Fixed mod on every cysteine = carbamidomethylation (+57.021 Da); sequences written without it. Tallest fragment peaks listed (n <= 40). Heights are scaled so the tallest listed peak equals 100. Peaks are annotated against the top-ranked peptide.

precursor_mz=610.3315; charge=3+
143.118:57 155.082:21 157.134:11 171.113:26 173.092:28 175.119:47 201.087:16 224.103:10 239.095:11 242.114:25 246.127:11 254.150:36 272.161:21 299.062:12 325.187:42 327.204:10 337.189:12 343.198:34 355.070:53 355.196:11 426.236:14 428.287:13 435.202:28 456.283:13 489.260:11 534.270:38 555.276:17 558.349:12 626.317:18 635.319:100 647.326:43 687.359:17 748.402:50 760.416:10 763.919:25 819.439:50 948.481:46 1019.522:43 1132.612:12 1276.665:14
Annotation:
* 175.119 = y1
* 435.202 = y3
* 534.270 = y4
* 635.319 = y5
* 748.402 = y6
* 819.439 = y7
* 948.481 = y8
* 1019.522 = y9
* 1132.612 = y10
* 1276.665 = y12
* 687.359 = y13^2+
* 171.113 = b2
* 272.161 = b3
* 343.198 = b4
* 456.283 = b5
* 254.150 = b3-H2O
* 325.187 = b4-H2O
* 143.118 = a2
* 428.287 = a5
* 155.082 = internal PG
* 173.092 = internal TA
* 201.087 = internal AE
* 224.103 = internal PGS-H2O
* 242.114 = internal PGS
* 355.196 = internal LPGS
* 426.236 = internal PGSLA
* 555.276 = internal PGSLAE
Best match: GITALPGSLAEAITVMER - high
Calculated mass: 1827.9764 Da
Error: -2.1 ppm
Intensity explained: 78%
Taxon: Frankia alni
Neutral mass: 1827.973 Da

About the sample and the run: The analysed material came from Frankia alni ACN14a. Experimental condition: strain: ACN14a. Proteolytic enzyme: trypsin. Data were collected on Q Exactive.